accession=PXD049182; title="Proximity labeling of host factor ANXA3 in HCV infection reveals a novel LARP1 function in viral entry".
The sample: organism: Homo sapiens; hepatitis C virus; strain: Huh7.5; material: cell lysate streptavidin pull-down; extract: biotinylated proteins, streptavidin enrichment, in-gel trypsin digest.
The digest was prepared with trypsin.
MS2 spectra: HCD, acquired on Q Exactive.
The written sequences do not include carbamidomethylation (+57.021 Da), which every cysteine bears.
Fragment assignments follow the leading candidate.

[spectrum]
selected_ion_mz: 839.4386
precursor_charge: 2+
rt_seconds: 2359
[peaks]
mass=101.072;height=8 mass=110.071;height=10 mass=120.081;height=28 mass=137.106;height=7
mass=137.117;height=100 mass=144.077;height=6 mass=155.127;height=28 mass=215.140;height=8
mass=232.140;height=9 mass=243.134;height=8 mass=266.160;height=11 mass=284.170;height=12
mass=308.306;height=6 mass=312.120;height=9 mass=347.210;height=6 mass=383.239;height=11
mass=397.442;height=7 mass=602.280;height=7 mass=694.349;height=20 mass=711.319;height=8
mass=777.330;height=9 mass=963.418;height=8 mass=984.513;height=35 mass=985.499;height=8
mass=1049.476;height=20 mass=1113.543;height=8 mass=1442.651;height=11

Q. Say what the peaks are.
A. 155.13 = y1 +K[+8.0142], 284.17 = y2 +E, 383.24 = y3 +V, 984.51 = y8, 1113.54 = y9 +E, 694.35 = b6, 1049.48 = b9 +PEE, 137.12 = y1-18, 266.16 = y2-18, 602.28 = PEEFV internal, 120.08 = Imm-F

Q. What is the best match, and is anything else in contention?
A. K[+8.0142]VEEAEPEEFVVEK[+8.0142], 0.90

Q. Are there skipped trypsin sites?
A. None.